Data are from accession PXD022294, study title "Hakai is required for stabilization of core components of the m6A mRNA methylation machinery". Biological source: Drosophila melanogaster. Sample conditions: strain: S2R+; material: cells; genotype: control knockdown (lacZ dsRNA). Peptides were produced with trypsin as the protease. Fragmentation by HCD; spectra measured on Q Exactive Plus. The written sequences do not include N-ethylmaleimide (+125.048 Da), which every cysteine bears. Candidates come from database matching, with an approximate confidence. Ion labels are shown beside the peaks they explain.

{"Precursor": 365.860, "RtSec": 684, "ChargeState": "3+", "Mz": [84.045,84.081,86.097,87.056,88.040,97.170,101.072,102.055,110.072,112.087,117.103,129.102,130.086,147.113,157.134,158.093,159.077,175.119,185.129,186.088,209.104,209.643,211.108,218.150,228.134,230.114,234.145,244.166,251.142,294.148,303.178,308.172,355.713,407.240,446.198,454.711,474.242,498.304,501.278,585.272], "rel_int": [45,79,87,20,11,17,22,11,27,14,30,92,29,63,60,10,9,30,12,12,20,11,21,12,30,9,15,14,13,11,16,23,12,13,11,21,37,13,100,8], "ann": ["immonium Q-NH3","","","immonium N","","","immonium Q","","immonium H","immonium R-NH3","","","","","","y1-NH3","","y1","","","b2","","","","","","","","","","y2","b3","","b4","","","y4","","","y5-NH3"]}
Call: AHVVSQGNQR
Match probability: 0.99
Modified residues: none | Molecular formula: C44H74N18O15 | Calculated mass: 1094.5581 Da | Share of listed intensity explained: 26% | Cleavages seen: 6 of 9 | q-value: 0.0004